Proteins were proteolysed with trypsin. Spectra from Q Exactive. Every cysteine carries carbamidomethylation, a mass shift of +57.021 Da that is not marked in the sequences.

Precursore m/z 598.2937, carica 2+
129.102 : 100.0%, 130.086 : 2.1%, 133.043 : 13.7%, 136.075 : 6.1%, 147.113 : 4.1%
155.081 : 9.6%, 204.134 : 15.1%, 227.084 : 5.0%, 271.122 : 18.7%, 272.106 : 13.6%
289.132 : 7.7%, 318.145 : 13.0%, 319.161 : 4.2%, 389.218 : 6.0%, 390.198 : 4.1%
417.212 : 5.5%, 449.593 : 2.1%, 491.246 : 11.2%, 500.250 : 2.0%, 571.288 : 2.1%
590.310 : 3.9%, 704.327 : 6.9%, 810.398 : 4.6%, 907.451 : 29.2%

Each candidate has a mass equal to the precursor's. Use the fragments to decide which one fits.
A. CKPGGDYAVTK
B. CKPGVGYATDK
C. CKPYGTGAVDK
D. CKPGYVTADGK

Candidate D, CKPGYVTADGK.

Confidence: 0.99
Fragment matches: y1+ 147.113, y2+ 204.134, y3+ 319.161, y4+ 390.198, y5+ 491.246, y6+ 590.310, y8+ 810.398, y9+ 907.451, b2+ 289.132, y1-H2O+ 129.102, y1-NH3+ 130.086, b2-H2O+ 271.122, b2-NH3+ 272.106, a1+ 133.043, internal PG 155.081, internal PGY 318.145, internal PGYV 417.212, Imm-Y 136.075